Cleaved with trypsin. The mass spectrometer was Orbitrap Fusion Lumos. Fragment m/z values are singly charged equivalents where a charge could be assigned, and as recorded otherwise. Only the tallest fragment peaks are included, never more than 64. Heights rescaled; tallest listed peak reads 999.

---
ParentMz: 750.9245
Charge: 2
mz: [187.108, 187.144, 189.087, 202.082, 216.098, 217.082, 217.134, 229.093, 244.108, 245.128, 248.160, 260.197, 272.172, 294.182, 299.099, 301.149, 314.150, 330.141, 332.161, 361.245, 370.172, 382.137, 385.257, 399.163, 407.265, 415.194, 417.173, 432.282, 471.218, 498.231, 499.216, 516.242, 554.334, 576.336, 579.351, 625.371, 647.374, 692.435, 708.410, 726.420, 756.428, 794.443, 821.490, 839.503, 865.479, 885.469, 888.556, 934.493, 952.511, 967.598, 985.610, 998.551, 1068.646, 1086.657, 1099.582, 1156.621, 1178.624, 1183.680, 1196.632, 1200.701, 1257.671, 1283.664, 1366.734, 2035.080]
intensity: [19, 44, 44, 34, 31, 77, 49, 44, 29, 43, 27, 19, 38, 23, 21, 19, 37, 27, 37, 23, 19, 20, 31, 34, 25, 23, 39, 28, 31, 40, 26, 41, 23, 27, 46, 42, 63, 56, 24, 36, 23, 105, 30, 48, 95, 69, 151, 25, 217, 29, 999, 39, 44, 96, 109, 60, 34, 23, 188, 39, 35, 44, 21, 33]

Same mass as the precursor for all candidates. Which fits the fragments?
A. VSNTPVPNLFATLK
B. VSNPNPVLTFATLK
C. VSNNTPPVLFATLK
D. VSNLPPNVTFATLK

C fits best.

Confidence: almost certain
Ions assigned: b2 187.11; int. SN 202.08; int. NT 216.10; int. NN 229.09; y2 260.20; int. PPV 294.18; b3 301.15; int. NNT 330.14; y3 361.25; int. PPVL 407.27; b4 415.19; int. SNNT 417.17; y4 432.28; b5-H2O 498.23; b5-NH3 499.22; b5 516.24; int. PPVLF 554.33; y5 579.35; int. PPVLFA 625.37; y6 692.44; y8 888.56; y9-H2O 967.60; y9 985.61; y10-H2O 1068.65; y10 1086.66; y11-NH3 1183.68; y11 1200.70